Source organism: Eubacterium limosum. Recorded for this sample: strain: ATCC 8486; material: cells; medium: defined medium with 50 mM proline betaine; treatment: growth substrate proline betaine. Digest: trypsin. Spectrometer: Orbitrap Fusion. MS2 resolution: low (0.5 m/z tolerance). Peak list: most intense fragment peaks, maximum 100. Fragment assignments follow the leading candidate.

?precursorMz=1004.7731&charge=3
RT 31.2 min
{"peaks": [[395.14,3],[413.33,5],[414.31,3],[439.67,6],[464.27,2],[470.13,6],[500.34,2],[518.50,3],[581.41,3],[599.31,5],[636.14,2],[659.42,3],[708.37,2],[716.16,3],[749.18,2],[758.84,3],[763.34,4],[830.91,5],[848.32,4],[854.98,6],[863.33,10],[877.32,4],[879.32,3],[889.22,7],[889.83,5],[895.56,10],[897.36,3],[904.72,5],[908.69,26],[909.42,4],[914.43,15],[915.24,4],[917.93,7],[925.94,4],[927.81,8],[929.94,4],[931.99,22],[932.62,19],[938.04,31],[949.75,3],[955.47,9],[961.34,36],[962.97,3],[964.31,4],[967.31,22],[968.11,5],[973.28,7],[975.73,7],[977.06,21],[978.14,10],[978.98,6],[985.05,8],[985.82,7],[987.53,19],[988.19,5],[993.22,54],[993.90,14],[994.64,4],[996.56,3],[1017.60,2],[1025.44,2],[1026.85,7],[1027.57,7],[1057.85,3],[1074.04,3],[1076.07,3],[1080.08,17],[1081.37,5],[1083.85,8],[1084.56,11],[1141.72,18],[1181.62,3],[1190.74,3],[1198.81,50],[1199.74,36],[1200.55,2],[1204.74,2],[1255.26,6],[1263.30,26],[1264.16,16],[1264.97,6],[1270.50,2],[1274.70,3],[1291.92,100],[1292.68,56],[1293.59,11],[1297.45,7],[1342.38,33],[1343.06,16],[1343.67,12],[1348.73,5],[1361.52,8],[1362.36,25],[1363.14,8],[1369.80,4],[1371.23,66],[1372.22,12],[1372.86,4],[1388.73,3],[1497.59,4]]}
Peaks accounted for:
ion	m/z
y7	877.32
y14++	863.33
y15++	927.81
y16++	977.06
y20++	1198.81
y21++	1263.30
y22++	1291.92
y23++	1342.38
y24+++	914.43
y25+++	938.04
b11 or b19++	961.34
Putative IDs:
1. GGSAGTGEDDNVVEVEYEIVDDEDDQKK - 90%
Formula: C123H190N32O56
Intensity explained: 30%
Cleavages seen: 10 of 27
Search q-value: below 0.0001
Taxon: Eubacterium limosum
Neutral mass: 3011.297 Da
Residues whose order the peaks leave open: G1-S3, D9-V12, V15-D21, D22-K28